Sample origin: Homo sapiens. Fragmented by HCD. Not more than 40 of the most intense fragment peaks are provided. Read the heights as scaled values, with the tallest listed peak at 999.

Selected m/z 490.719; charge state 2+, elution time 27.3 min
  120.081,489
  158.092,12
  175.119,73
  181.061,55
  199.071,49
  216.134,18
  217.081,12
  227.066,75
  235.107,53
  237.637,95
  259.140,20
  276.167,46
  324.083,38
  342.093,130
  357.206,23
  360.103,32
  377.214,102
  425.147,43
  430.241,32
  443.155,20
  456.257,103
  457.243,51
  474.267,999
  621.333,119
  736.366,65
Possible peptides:
#1 EDDFPTTR - very strong, 99%
Formula: C41H61N11O17
Theoretical neutral mass: 979.4247 Da
Backbone bonds with an ion: 6 of 7
Protein's organism: Homo sapiens
Measured neutral mass: 979.423 Da
Assignments:
imm F: 120.081
y1-NH3: 158.092
y1: 175.119
a2: 217.081
b2-H2O: 227.066
y4++: 237.637
y2-NH3: 259.140
y2: 276.167
b3-H2O: 342.093
b3: 360.103
y3: 377.214
y4-H2O: 456.257
y4-NH3: 457.243
y4: 474.267
y5: 621.333
y6: 736.366